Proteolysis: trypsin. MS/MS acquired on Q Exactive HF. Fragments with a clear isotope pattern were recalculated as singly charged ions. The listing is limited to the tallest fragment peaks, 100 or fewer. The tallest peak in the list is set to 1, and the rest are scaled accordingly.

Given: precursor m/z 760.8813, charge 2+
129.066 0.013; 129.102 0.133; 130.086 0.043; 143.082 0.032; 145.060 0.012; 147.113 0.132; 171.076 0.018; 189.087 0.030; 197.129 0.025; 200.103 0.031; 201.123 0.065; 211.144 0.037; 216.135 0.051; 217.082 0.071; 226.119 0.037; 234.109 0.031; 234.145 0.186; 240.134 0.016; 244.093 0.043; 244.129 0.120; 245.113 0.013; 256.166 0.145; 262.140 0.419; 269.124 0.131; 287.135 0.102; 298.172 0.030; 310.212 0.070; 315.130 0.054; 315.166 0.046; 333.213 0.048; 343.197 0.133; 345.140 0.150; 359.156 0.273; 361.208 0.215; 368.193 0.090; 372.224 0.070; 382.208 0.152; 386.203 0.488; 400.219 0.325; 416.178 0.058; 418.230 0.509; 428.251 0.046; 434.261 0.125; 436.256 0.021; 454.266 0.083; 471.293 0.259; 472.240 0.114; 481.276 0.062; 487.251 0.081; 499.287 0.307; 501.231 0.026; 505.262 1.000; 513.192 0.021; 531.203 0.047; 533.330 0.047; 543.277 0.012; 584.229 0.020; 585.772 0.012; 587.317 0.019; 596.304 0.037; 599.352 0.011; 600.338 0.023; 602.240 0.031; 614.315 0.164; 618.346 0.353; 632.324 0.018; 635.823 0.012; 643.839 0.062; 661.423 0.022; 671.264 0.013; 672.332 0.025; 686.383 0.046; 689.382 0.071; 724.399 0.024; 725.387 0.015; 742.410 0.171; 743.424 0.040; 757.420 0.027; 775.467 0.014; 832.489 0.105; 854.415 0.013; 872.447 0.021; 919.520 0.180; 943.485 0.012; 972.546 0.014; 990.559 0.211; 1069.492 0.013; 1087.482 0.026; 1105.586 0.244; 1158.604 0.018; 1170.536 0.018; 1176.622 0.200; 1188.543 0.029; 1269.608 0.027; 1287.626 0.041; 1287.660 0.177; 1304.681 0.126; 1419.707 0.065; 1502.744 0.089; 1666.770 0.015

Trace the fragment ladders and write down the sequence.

A precursor at m/z 760.8813 with charge 2+ means a neutral mass of 1519.748 Da.

y series, C-terminal end first, starting from the mass of water plus a proton (19.018):
y1 147.113: +128.095 = K
y2 234.145: +87.032 = S
y3 333.213: +99.068 = V
y4 434.261: +101.048 = T
y5 533.330: +99.069 = V
y6 661.423: +128.093 = K
y7 775.467: +114.044 = N
y8 832.489: +57.022 = G
y9 919.520: +87.031 = S
y10 990.559: +71.039 = A
y11 1105.586: +115.027 = D
y12 1176.622: +71.036 = A
y13 1304.681: +128.059 = Q
y14 1419.707: +115.026 = D
Subtract the last y ion from the whole peptide (MH+): 101.05 = T

b-ion series, N-terminus onward, starting at 1.007 (a proton):
b2 217.082: +216.075 = a gap, perhaps D + T, or E + S
b3 345.140: +128.058 = Q
b4 416.178: +71.038 = A
b5 531.203: +115.025 = D
b6 602.240: +71.037 = A
b? 1188.543: +586.303 = a gap, left open
b? 1287.626: +99.083 = V
From the end of the b ladder to the whole peptide (MH+, less water): 215.12 = a gap, perhaps K + S

The peptide matched here is TDQADASGNKVTVSK; its mass is calculated as 1519.748 Da.

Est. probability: 0.99
Fragment annotation: {"y1-18": 129.102, "y1-17": 130.086, "y1": 147.113, "a2": 189.087, "y2-18": 216.135, "b2": 217.082, "y2": 234.145, "DQA internal": 315.130, "y3": 333.213, "b3": 345.140, "b4": 416.178, "y4": 434.261, "b5-18": 513.192, "b5": 531.203, "y5": 533.330, "b6-18": 584.229, "b12-18^2+": 585.772, "b6": 602.240, "y13-18^2+": 643.839, "y6": 661.423, "b7-18": 671.264, "y7": 775.467, "y8": 832.489, "y9": 919.520, "y10-18": 972.546, "y10": 990.559, "b11-18": 1069.492, "y11": 1105.586, "y12-18": 1158.604, "b12-18": 1170.536, "y12": 1176.622, "b12": 1188.543, "b13-18": 1269.608, "b13": 1287.626, "y13-17": 1287.660, "y13": 1304.681, "y14": 1419.707}